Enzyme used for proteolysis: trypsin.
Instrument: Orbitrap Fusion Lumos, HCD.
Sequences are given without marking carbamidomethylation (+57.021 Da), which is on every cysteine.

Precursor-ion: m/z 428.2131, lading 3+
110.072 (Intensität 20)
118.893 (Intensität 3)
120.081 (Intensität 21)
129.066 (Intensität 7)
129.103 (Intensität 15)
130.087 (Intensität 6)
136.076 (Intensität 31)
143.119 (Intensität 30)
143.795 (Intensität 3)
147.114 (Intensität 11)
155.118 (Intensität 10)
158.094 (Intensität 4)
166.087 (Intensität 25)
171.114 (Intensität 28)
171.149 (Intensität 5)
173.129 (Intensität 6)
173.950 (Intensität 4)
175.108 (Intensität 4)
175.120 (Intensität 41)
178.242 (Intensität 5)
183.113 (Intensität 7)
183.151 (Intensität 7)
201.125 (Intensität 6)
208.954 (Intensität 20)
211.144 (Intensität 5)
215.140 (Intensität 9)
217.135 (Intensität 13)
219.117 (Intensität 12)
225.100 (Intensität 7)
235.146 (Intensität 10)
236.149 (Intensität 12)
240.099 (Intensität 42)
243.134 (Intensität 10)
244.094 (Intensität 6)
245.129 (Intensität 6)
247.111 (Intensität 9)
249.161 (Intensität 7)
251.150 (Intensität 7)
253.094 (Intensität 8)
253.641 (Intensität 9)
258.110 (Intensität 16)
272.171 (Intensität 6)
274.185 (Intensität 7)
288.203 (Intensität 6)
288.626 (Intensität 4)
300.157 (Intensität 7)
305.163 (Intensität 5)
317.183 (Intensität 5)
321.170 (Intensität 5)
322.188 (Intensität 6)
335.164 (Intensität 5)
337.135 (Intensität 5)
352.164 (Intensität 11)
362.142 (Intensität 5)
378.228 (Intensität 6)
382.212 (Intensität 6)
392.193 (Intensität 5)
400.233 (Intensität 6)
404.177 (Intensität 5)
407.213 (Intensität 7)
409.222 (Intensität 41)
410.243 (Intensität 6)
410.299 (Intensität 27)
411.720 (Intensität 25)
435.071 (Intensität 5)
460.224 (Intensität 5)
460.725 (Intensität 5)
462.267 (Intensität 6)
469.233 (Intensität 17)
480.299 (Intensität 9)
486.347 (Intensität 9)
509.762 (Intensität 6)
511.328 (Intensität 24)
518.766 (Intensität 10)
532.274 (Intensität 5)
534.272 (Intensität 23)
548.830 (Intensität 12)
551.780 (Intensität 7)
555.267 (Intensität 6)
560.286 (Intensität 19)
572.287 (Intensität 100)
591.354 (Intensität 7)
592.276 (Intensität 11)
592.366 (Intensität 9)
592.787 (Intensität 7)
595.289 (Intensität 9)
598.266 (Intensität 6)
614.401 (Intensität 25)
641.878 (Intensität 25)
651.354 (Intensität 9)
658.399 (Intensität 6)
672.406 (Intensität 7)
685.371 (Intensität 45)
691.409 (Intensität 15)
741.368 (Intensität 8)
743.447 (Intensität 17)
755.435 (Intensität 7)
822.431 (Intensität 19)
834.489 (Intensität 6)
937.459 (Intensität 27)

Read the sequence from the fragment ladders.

Taking the precursor at m/z 428.2131 with its charge of 3+, we get a neutral mass of 1281.617 Da.

Start at 19.018 (water plus a proton) and follow the y series from the C-terminus:
y1 175.120: +156.102 = R
y2 322.188: +147.068 = F
y3 409.222: +87.034 = S
y4 572.287: +163.065 = Y
y5 685.371: +113.084 = L/I
y6 822.431: +137.060 = H
y7 937.459: +115.028 = D
From the last y ion to the whole peptide (MH+): 345.17 = residues left unassigned

b series, N-terminal end first, starting from the mass of a proton (1.007):
b2 247.111: +246.104 = perhaps M(+15.99) + V (order unknown)
b? 598.266: +351.155 = residues left unassigned

Between the cleavages of b 247.111 and y 937.459, by the precursor mass: 99.06 = V

That gives [246.104]VDHLYSFR; these steps do not settle the rest. I and L are not distinguished.

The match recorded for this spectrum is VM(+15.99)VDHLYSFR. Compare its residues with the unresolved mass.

246.104: VM(+15.99), 246.104 by calculation
Total: 1281.618 Da calculated, 1281.617 Da from the precursor.

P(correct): 0.99
Peak assignments:
  572.287 y(4)
  685.371 y(5)
  409.222 y(3)
  175.120 y(1)
  136.076 Imm-Y
  937.459 y(7)
  411.720 y(6) 2+
  534.272 b(5)-CH4SO
  120.081 Imm-F
  110.072 Imm-H
  822.431 y(6)
  469.233 y(7) 2+
  219.117 a(2)
  352.164 int. VDH
  518.766 y(8) 2+
  247.111 b(2)
  183.113 b(2)-CH4SO
  598.266 b(5)
  555.267 y(4)-NH3
  509.762 y(8)-H2O 2+
  322.188 y(2)
  460.725 y(7)-NH3 2+
  460.224 y(7)-H2O 2+
  362.142 int. M(+15.99)VD
  305.163 y(2)-NH3
  392.193 y(3)-NH3
  158.094 y(1)-NH3